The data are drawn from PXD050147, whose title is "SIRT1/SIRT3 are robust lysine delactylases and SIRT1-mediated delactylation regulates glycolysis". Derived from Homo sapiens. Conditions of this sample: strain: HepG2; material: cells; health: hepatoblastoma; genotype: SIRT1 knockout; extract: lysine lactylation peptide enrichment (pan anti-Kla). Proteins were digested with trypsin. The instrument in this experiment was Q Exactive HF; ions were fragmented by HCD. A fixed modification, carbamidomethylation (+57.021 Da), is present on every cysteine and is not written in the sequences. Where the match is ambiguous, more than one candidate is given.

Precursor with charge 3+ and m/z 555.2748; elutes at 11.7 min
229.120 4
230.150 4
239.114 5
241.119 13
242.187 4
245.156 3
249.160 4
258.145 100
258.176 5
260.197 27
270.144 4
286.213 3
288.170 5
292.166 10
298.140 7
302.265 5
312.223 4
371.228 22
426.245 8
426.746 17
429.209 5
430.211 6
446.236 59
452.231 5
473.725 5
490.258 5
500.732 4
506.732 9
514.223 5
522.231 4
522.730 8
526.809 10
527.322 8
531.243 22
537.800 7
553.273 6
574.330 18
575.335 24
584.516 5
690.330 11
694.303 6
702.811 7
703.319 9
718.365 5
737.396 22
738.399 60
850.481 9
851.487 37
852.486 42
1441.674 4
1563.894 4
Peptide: K(lac)NHTHQQDIDDLK - 0.90
PTMs: lactylation on K1; Calculated mass: 1662.7962 Da; Error: +3.8 ppm; Bonds covered: 7 of 12; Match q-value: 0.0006; Source protein: Protein max (MAX, P61244); Organism: Homo sapiens; Measured neutral mass: 1662.803 Da
Identified fragments: 260.20 y2 +LK, 490.26 y4 +DD, 718.37 y6 +DI, 452.23 b3 +K(lac)NH, 553.27 b4 +T, 690.33 b5 +H, 473.73 b7²⁺ +QQ, 531.24 b8²⁺ +D, 702.81 b11²⁺ +IDD, 242.19 y2-H2O, 298.14 b2-NH3, 522.23 b8-H2O²⁺, 522.73 b8-NH3²⁺, 694.30 b11-NH3²⁺, 703.32 b11²⁺ M+1